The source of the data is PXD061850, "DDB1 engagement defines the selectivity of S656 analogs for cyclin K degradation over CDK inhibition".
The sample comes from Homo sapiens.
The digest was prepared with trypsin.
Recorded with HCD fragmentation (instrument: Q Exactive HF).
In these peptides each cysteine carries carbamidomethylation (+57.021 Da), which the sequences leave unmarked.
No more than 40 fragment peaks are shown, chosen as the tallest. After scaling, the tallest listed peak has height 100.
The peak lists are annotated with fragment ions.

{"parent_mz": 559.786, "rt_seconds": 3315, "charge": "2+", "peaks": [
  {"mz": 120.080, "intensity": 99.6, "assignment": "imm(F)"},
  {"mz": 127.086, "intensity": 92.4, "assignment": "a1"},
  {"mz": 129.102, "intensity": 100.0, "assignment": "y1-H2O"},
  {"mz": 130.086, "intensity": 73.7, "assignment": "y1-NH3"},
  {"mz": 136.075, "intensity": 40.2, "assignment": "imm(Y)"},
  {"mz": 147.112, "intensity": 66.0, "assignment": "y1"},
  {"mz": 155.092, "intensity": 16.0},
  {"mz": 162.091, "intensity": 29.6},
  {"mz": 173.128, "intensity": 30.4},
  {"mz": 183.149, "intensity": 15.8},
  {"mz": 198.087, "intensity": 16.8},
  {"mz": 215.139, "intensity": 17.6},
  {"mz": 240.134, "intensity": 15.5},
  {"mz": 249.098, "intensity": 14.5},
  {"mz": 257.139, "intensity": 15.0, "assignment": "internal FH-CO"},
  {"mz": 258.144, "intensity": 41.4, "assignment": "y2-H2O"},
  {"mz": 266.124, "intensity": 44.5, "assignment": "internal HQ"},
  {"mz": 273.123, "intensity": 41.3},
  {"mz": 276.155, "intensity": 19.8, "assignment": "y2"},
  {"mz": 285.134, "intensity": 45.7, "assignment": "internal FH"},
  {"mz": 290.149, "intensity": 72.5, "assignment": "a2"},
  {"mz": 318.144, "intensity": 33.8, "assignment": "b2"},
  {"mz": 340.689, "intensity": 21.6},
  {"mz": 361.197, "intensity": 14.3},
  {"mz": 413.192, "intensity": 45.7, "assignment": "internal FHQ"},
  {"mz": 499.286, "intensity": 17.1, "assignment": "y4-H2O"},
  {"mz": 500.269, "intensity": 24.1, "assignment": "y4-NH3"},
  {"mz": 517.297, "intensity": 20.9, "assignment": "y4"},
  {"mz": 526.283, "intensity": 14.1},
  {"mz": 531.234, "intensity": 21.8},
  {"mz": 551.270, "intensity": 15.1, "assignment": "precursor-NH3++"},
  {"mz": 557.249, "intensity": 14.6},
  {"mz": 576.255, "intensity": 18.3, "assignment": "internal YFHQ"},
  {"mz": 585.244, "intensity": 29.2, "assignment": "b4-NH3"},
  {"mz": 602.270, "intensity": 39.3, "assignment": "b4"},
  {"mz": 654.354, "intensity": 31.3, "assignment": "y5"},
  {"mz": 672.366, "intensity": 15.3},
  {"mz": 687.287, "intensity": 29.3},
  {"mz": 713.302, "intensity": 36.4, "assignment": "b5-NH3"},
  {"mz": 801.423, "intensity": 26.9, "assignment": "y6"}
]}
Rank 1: [Delta:H(2)C(2)]-QYFHQLEK, probability 0.85
Modifications: an acetaldehyde adduct on the N-terminus
Theoretical neutral mass: 1117.5556 Da
Intensity explained: 76%
From protein: Leucine-rich PPR motif-containing protein, mitochondrial (LRPPRC, P42704)
Location: 606-613
Neutral mass: 1117.557 Da
Order not fixed by the main ion series: Q1-Y2, Q5-L6